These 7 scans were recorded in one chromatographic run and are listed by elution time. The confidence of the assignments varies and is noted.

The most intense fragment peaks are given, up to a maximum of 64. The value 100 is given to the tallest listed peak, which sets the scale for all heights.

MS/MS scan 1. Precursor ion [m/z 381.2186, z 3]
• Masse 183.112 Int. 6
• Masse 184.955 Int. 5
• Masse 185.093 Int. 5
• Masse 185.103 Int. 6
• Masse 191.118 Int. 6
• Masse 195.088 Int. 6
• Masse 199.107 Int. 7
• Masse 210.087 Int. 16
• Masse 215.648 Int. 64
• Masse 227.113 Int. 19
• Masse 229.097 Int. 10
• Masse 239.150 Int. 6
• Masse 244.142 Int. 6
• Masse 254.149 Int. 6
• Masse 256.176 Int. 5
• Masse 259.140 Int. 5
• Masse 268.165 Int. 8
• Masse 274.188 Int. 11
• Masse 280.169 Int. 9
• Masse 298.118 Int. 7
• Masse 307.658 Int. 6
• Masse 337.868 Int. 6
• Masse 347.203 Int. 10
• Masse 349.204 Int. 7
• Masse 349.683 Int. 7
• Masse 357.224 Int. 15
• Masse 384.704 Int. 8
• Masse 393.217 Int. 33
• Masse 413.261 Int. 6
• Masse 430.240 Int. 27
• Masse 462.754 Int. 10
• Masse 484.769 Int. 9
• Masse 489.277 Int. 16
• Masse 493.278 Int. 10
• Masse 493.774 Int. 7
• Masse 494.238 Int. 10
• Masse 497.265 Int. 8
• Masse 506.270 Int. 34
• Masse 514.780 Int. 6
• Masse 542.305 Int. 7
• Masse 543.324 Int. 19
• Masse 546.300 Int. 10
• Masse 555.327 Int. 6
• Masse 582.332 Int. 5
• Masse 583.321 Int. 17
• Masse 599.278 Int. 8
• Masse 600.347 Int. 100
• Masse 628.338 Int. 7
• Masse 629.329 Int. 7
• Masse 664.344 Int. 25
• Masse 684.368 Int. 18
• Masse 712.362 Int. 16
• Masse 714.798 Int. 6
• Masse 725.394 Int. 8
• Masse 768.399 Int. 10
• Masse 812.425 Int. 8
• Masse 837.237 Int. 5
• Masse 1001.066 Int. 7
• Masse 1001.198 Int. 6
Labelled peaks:
b2-H2O 183.112
y3++ 215.648
y4++ 280.169
b3 357.224
y6-NH3++ 384.704
y6++ 393.217
y3-NH3 413.261
y7-NH3++ 462.754
y8-NH3++ 506.270
y8++ 514.780
y4-NH3 542.305
a5 555.327
b5 583.321
a6 684.368
b6 712.362
y6-NH3 768.399
Interpretation: LSRPEEVRR
Posterior probability: 95%

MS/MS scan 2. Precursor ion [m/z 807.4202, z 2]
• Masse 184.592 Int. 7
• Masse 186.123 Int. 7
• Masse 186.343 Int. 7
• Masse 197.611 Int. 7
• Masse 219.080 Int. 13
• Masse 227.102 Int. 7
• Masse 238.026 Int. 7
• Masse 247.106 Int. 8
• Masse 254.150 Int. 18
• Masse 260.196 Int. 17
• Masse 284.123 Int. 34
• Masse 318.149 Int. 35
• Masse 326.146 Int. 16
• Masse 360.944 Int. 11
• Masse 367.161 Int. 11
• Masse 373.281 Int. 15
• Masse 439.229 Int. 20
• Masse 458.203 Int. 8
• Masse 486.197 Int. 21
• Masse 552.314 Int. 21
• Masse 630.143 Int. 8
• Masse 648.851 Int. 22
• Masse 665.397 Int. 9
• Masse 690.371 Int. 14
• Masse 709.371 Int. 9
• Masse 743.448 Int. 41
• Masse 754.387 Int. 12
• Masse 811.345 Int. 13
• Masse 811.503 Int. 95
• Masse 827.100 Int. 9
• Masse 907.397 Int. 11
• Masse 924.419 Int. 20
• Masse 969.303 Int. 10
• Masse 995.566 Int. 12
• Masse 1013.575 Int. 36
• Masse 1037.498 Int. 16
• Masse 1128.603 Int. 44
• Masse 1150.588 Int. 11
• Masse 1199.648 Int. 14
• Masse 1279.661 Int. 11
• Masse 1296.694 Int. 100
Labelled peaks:
int. AM[+15.9949] 219.080
b3-CH4SO 254.150
y2 260.196
int. PAD 284.123
b3 318.149
int. PNN 326.146
y3 373.281
int. PNNL 439.229
int. PADW[+15.9949] 486.197
int. PNNLL 552.314
y11++ 648.851
int. PNNLLI 665.397
y7 811.503
y8 1013.575
y9 1128.603
y10 1199.648
y11-NH3 1279.661
y11 1296.694
Interpretation: VAM[+15.9949]PADW[+15.9949]PNNLLIK
Posterior probability: 75%
Other candidates: another sequence or form, probability 25%

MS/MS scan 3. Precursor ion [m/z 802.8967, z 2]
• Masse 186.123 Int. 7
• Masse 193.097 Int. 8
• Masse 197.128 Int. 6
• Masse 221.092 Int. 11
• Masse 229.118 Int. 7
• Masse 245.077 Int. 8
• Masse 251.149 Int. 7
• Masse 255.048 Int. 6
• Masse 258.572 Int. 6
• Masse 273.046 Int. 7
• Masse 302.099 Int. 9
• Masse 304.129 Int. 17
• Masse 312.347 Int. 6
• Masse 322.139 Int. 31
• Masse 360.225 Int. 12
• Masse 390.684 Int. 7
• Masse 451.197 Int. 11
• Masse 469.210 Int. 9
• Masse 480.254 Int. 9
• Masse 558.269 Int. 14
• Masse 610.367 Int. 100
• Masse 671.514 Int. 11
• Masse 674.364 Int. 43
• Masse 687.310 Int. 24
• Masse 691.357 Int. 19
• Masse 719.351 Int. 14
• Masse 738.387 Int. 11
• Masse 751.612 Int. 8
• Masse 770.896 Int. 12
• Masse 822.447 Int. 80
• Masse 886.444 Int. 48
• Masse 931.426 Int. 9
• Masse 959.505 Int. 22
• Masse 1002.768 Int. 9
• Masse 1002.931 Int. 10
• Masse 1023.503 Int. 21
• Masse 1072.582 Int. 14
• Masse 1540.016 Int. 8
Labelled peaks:
a2 193.097
b2 221.092
b3-H2O 304.129
b3 322.139
b4-H2O 451.197
b4 469.210
y6-CH4SO 610.367
y6 674.364
a6 691.357
b6 719.351
precursor-CH4SO++ 770.896
y8-CH4SO 822.447
y8 886.444
b8 931.426
y9-CH4SO 959.505
y9 1023.503
y10-CH4SO 1072.582
Interpretation: GYTFLHPDPLAM[+15.9949]AR
Posterior probability: 90%

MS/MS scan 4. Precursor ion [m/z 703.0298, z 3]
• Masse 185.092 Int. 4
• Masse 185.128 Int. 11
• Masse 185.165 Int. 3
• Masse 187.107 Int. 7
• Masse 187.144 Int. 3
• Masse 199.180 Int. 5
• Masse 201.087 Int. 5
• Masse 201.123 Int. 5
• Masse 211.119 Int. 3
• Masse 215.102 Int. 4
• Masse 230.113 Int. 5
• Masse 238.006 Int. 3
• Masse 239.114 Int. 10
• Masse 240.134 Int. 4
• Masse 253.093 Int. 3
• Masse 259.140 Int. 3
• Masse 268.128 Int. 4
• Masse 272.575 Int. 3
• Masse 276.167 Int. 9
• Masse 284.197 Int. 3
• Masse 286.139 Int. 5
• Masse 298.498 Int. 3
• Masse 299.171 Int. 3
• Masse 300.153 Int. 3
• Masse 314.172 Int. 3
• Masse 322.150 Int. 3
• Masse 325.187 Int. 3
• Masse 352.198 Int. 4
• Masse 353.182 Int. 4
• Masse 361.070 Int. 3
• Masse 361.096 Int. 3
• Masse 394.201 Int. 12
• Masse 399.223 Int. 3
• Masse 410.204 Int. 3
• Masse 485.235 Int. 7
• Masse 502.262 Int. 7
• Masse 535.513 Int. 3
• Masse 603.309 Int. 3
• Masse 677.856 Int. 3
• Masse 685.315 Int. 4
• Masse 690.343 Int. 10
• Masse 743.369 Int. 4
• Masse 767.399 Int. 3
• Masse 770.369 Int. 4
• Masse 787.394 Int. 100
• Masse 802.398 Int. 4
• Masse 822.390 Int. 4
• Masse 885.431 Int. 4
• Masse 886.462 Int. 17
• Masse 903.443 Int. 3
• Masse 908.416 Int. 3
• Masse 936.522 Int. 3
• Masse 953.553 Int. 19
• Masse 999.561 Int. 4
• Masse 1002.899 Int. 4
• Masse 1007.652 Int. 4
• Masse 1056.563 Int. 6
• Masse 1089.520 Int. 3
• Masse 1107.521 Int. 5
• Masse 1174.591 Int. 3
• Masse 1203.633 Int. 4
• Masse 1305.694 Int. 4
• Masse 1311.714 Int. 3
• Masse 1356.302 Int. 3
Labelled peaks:
int. PS 185.092
int. AE 201.087
int. SL 201.123
b3 230.113
y2-NH3 259.140
int. PST-H2O 268.128
y2 276.167
int. PST 286.139
y7++ 394.201
y4-NH3 485.235
y4 502.262
y5 603.309
b8-H2O 685.315
y6 690.343
y7-NH3 770.369
y7 787.394
b9 802.398
b10-H2O 885.431
y8 886.462
b10 903.443
y10 1056.563
b12-H2O 1089.520
b12 1107.521
y11 1203.633
Interpretation: SAAESGSLVTFGIVPSTPETR picked at isotope +1
Posterior probability: 99%

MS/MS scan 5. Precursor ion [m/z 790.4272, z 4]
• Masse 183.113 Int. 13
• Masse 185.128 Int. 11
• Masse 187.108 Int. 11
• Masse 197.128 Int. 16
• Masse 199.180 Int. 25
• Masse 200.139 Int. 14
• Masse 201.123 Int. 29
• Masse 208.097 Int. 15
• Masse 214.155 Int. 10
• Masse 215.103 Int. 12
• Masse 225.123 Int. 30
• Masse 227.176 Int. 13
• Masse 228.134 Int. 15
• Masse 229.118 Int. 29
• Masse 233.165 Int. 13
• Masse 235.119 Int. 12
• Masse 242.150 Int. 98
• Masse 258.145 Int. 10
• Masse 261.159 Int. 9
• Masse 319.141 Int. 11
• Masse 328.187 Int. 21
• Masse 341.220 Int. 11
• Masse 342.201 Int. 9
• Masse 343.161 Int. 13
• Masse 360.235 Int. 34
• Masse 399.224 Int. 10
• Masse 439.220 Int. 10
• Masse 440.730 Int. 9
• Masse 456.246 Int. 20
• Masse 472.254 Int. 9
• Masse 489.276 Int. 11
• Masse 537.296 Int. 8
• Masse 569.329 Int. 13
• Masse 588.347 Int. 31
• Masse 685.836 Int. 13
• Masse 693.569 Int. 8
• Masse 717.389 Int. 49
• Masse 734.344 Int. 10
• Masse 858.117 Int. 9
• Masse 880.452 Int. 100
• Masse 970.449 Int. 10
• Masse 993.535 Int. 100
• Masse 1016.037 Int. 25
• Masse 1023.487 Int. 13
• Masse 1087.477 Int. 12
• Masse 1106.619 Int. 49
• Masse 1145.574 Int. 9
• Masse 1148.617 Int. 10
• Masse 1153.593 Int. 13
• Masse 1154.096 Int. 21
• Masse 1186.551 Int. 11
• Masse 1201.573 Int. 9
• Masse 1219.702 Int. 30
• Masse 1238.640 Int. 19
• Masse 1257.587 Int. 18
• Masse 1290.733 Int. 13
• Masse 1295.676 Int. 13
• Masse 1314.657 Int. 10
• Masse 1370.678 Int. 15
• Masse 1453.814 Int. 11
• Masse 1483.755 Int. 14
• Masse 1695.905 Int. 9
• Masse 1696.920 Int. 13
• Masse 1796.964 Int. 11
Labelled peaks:
int. LS-H2O 183.113
int. AL 185.128
int. VD-CO 187.108
int. IL-CO 199.180
int. QV-CO 200.139
int. LS 201.123
a2 214.155
int. VD 215.103
b2-NH3 225.123
int. IL 227.176
int. QV 228.134
int. DI 229.118
int. PH 235.119
b2 242.150
int. GLS 258.145
int. VDI 328.187
b3 341.220
int. DIL 342.201
int. QVD 343.161
y3 360.235
int. DILG 399.224
b4-NH3 439.220
y7++ 440.730
b4 456.246
y4-NH3 472.254
y4 489.276
b5 569.329
y5 588.347
y6 717.389
y7 880.452
y8 993.535
y18++ 1016.037
y9 1106.619
y21++ 1153.593
y21++ 13C 1154.096
y10 1219.702
y23++ 1238.640
y11 1290.733
y12 1453.814
y15 1695.905
y15 13C 1696.920
y16 1796.964
Interpretation: LQVDILGLSTSPHTNGAYALILYEVEGKR picked at isotope +1
Posterior probability: 99%

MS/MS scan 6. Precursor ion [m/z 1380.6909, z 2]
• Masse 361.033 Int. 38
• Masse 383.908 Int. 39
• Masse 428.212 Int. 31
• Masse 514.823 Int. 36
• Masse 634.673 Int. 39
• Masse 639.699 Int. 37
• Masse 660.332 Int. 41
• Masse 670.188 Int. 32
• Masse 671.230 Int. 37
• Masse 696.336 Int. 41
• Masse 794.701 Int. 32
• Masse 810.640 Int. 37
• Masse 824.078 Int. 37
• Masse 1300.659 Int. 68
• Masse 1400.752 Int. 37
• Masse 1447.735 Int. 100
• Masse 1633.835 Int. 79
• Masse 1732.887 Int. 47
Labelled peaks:
int. AENL 428.212
b6-NH3 696.336
y11 1300.659
y12 1447.735
y14 1633.835
y15 1732.887
Interpretation: VAENLWGQEVSVFGDLNLNWDVVR picked at isotope +1
Posterior probability: 55%
Other candidates: another sequence or form, probability 45%

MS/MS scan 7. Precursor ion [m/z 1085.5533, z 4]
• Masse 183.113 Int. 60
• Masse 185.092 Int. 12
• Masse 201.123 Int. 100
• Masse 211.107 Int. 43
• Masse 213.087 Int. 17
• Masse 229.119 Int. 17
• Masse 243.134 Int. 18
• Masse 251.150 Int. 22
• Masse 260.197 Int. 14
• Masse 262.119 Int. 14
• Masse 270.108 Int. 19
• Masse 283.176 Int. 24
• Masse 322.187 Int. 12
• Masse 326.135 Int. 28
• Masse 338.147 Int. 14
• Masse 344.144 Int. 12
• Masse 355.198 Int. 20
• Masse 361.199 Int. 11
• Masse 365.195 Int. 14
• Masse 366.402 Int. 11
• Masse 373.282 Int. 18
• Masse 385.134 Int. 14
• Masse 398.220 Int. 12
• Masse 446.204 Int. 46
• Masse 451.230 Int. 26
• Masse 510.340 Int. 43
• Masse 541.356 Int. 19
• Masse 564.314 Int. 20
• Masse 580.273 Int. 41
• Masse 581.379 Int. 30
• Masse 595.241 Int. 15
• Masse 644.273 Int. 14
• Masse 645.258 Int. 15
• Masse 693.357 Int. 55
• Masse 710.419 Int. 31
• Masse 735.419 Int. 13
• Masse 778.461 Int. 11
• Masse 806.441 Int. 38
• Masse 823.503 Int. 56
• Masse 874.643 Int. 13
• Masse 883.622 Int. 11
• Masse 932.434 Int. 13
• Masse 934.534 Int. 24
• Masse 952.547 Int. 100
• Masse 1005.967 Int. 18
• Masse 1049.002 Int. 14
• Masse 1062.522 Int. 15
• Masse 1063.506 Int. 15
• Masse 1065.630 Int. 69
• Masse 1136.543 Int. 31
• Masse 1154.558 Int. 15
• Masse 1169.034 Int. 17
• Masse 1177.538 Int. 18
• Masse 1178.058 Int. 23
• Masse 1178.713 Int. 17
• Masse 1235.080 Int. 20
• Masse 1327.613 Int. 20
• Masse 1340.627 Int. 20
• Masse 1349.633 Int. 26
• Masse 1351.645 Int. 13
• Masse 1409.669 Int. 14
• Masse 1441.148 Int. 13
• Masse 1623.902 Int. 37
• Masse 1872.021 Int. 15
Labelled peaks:
int. PS 185.092
a2 201.123
b2-H2O 211.107
int. DP 213.087
b2 229.119
int. LE 243.134
int. HI 251.150
y2 260.197
int. FN 262.119
int. PDG 270.108
int. PGK 283.176
int. AHI 322.187
b3-H2O 326.135
int. EAH 338.147
b3 344.144
int. LNH 365.195
y3 373.282
int. DPDG 385.134
int. HIF 398.220
int. PSFN 446.204
int. LEAH 451.230
y4 510.340
y5 581.379
b6-H2O 595.241
int. PDGIM[+15.9949]N 644.273
y6 710.419
y7 823.503
y8-H2O 934.534
y8 952.547
y9 1065.630
b21++ 1177.538
y10 1178.713
b24-NH3++ 1349.633
y14 1623.902
y16 1872.021
Interpretation: EVDPDGIM[+15.9949]NPGKLEDYEALNHIFTPSFNLLELEAHILK picked at isotope +1
Posterior probability: 75%
Other candidates: EVDPDGIMNP[+15.9949]GKLEDYEALNHIFTPSFNLLELEAHILK picked at isotope +1, probability 10%; another sequence or form, probability 15%

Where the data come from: The sample was obtained from Chlorobaculum tepidum TLS. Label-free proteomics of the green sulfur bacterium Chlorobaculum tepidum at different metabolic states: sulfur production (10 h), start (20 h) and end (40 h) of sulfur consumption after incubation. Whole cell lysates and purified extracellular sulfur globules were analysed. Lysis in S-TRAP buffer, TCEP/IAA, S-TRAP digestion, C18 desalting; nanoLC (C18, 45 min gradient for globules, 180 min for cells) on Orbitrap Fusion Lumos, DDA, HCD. Recorded for this sample: material: whole cell lysate; time: 40 hours post incubation. Proteins were proteolysed with trypsin. Fragmentation used: HCD.